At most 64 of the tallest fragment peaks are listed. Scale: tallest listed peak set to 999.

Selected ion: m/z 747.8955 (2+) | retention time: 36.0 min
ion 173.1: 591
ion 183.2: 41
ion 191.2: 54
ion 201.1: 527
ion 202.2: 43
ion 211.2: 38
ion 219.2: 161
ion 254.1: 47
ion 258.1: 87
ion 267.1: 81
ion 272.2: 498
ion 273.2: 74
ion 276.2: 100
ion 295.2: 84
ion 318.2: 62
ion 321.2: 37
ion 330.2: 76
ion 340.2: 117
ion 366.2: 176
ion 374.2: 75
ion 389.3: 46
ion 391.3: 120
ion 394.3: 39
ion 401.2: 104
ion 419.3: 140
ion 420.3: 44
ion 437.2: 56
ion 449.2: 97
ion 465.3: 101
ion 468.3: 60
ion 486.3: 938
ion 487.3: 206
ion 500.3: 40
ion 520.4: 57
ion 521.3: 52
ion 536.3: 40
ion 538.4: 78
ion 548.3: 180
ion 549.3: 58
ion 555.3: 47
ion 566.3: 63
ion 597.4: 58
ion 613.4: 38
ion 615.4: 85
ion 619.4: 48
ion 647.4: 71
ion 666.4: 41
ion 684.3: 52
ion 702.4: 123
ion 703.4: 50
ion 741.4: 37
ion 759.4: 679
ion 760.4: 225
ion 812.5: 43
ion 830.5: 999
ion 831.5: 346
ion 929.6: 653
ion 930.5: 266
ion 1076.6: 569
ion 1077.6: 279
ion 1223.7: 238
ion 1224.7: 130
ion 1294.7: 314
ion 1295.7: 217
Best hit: TVAFFVAGSEPIEK - 0.99
PTMs: none | Elemental formula: C70H107N15O21 | Calculated mass: 1493.7766 Da | Bonds covered: 11 of 13 | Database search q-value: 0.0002 | Precursor neutral mass: 1493.776 Da
Peak labels: 173.1 is a2, 183.2 is b2-H2O, 201.1 is b2, 254.1 is b3-H2O, 258.1 is y2-H2O, 272.2 is b3, 276.2 is y2, 389.3 is y3, 391.3 is a4, 401.2 is b4-H2O, 419.3 is b4, 420.3 is b4 isotope, 465.3 is y9^2+, 468.3 is y4-H2O, 486.3 is y4, 487.3 is y4 isotope, 538.4 is a5, 548.3 is b5-H2O, 566.3 is b5, 597.4 is y5-H2O, 615.4 is y5, 647.4 is b6-H2O, 684.3 is y6-H2O, 702.4 is y6, 703.4 is y6 isotope, 741.4 is y7-H2O, 759.4 is y7, 760.4 is y7 isotope, 812.5 is y8-H2O, 830.5 is y8, 831.5 is y8 isotope, 929.6 is y9, 930.5 is y9 isotope, 1076.6 is y10, 1077.6 is y10 isotope, 1223.7 is y11, 1224.7 is y11 isotope, 1294.7 is y12, 1295.7 is y12 isotope

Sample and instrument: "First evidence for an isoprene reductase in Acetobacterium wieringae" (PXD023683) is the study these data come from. Experimental condition: organism: enrichment culture (Acetobacterium wieringae and Comamonas sp.); material: cells; medium: H2/bicarbonate minimal medium; treatment: no isoprene; time: 10 days. The protease here was trypsin. MS/MS on Orbitrap Fusion Lumos, fragmentation by HCD. The fragment scans are low resolution (about ±0.5 m/z).